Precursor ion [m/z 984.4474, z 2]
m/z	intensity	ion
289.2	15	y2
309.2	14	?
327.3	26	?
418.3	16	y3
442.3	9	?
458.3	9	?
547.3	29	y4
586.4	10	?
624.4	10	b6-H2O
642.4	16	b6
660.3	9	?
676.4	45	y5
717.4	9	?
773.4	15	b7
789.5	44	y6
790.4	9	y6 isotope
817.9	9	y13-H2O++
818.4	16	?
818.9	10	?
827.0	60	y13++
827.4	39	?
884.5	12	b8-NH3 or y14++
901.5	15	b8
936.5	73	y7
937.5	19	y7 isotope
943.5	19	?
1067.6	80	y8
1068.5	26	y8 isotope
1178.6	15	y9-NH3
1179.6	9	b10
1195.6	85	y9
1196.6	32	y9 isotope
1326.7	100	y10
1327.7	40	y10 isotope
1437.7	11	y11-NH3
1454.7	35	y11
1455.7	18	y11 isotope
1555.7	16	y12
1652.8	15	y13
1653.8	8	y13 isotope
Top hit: ISDPTQMQMFLEEENR (prob. 0.99)
PTMs: none | Mass error: +1.9 ppm | Bonds covered: 12 of 15 | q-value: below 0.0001 | Species: Nitrosopumilus maritimus | Residues the ladder does not order: I1-D3, N15-R16

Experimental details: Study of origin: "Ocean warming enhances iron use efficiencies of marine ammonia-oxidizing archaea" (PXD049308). Species sampled: Nitrosopumilus maritimus SCM1. The study asks how growth temperature and iron availability interact to shape iron requirements and iron use efficiency in the marine ammonia-oxidizing archaeon Nitrosopumilus maritimus SCM1. Cultures were grown at 23, 27 and 32 °C under low-iron (250 nM) and high-iron (1.25 µM) conditions, and whole-cell proteomes were compared. Recorded for this sample: strain: SCM1; material: whole cells; medium: trace metal clean medium with 1 mM ammonia. Digest: trypsin. Data were collected on Orbitrap Fusion. Fragment masses are of low resolution, good to about 0.5 m/z.